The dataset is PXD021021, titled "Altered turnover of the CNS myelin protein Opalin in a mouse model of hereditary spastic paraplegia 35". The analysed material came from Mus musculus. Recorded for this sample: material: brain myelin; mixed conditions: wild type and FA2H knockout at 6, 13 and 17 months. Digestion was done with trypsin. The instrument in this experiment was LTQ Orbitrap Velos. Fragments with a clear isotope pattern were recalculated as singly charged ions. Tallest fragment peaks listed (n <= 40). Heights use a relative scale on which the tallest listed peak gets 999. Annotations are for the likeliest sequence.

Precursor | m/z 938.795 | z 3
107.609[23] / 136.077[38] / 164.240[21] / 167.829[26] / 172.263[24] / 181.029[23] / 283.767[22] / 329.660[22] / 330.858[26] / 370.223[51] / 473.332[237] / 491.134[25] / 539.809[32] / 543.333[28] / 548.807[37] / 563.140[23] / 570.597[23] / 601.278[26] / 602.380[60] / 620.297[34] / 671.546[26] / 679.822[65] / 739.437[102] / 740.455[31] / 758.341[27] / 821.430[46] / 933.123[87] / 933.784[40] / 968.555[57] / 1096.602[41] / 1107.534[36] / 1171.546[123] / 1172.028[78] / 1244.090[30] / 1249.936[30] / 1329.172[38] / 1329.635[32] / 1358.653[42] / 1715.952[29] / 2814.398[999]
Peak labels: y2 473.33 | y3 602.38 | y4 739.44 | y4++ 370.22 | y6 968.56 | y7 1096.60 | y7++ 548.81 | b3 543.33 | b5 821.43 | b10 1358.65 | b18++ 1171.55 | y7-H2O++ 539.81 | p-NH3+++ 933.12 | p 2814.40 | imm. Y 136.08
Best hit: [TMT6plex]-VDVYDEGSYTC[Propionamide]SVQTQHEPK[TMT6plex]
Match probability: 0.90
Modified residues: a TMT 6/10/11-plex tag on the N-terminus, propionamide on C11 and a TMT 6/10/11-plex tag on K20; Explained intensity: 72%; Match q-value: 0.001; Taxon: Mus musculus; Precursor neutral mass: 2813.363 Da; Residues the ladder does not order: V1-V3, Y4-D5, E6-T10, C11-V13, T15-Q16, P19-K20